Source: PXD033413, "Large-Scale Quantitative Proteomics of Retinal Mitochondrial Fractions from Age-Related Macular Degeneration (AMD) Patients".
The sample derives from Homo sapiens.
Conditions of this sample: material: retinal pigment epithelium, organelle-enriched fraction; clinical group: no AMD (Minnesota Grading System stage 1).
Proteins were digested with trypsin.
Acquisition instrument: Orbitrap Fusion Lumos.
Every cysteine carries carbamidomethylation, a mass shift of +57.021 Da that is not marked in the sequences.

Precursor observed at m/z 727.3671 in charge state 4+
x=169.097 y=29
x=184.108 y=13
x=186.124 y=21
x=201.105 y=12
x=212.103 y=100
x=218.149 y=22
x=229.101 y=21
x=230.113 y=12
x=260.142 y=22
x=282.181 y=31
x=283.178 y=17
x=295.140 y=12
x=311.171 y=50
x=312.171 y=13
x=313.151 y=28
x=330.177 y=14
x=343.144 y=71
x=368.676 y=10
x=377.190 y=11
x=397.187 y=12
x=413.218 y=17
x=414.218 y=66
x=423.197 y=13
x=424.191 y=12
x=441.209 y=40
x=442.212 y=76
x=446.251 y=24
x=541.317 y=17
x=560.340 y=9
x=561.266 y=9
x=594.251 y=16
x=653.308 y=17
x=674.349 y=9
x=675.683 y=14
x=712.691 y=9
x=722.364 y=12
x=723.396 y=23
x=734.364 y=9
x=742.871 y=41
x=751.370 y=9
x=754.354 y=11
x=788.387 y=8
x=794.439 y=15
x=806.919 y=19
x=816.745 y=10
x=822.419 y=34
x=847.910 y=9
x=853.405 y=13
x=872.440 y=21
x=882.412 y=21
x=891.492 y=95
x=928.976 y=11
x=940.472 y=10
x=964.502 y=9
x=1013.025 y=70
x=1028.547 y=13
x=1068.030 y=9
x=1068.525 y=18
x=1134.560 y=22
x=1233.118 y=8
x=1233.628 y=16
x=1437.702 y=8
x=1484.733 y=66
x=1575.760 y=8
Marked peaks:
int. PA	169.097
int. PN-CO	184.108
a2	201.105
int. PN	212.103
y2	218.149
b2	229.101
int. TQ	230.113
int. MK	260.142
int. PAI	282.181
int. PNT-H2O	295.140
int. PNV	311.171
int. PNT	313.151
b3	343.144
int. PAIM	413.218
a4	414.218
int. PNTQ	441.209
b4	442.212
y8^2	446.251
int. PAIMK	541.317
y5	560.340
int. PAYTQ	561.266
int. PTEEH	594.251
b6	653.308
int. PAYTQI	674.349
y18^3	675.683
y6	723.396
y13-NH3^2	734.364
y13^2	742.871
b7	754.354
y7	794.439
y14^2	806.919
y22^3	822.419
y15^2	872.440
b8	882.412
y8	891.492
y16^2	928.976
y17^2	964.502
y18^2	1013.025
y9	1028.547
y22^2	1233.118
y22^2 isotope	1233.628
y13	1484.733
Peptide: MPNVPNTQPAIMKPTEEHPAYTQIAK [99%]
Elemental formula: C128H204N34O39S2
Calculated mass: 2905.4466 Da
Explained intensity: 82%
Species: Homo sapiens
Measured neutral mass: 2905.439 Da
Stretches of unproven order: M1-P2, P5-N6, P14-E17, T22-I24, A25-K26